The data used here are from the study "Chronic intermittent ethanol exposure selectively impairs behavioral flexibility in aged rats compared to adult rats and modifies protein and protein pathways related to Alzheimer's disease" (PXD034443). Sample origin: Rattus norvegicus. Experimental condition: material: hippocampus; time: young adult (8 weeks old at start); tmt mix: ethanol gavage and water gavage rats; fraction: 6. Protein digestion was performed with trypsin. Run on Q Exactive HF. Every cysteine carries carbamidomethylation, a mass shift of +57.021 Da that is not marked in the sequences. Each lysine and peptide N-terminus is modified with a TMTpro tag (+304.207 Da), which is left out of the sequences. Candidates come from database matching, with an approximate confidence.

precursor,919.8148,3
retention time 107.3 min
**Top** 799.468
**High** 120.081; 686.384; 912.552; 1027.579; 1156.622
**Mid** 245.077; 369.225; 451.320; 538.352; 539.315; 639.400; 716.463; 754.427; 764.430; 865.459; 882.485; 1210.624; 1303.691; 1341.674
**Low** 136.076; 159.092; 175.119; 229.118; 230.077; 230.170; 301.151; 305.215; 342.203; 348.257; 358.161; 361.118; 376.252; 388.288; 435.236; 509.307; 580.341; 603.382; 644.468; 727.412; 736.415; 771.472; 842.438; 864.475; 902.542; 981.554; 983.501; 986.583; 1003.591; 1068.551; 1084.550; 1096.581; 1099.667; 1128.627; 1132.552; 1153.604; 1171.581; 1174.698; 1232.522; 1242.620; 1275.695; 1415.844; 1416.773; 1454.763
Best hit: AYFILDEFLMGGDVQDTSK (0.99)
Modified residues: only the fixed ones; Elemental formula: C113[13C]14H195N23[15N]4O38S; Error: -0.1 ppm; Share of listed intensity explained: 79%; Backbone bonds with an ion: 18 of 18; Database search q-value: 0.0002; Neutral mass: 2756.423 Da
Peak labels: 451.320 (y1); 538.352 (y2); 639.400 (y3); 754.427 (y4); 882.485 (y5); 981.554 (y6); 1096.581 (y7); 1153.604 (y8); 1210.624 (y9); 1341.674 (y10); 376.252 (b1); 539.315 (b2); 686.384 (b3); 799.468 (b4); 912.552 (b5); 1027.579 (b6); 1156.622 (b7); 1303.691 (b8); 1416.773 (b9); 736.415 (y4-H2O); 864.475 (y5-H2O); 865.459 (y5-NH3); 348.257 (a1); 771.472 (a4); 1128.627 (a7); 1275.695 (a8); 229.118 (int(LD)); 230.077 (int(GGD)); 245.077 (int(DE)); 342.203 (int(ILD)); 358.161 (int(LDE)); 361.118 (int(MGGD)); 120.081 (Imm-F); 136.076 (Imm-Y); 305.215 (whole tag)
Likely co-fragmented peptide: GFAFDCDDVNFTTDNLCFVGLM[+15.9949]SMIDPPR [z=4] - 175.119 (y1); 369.225 (y3); 509.307 (b2); 580.341 (b3); 727.412 (b4); 842.438 (b5); 1132.552 (y10); 1232.522 (b8)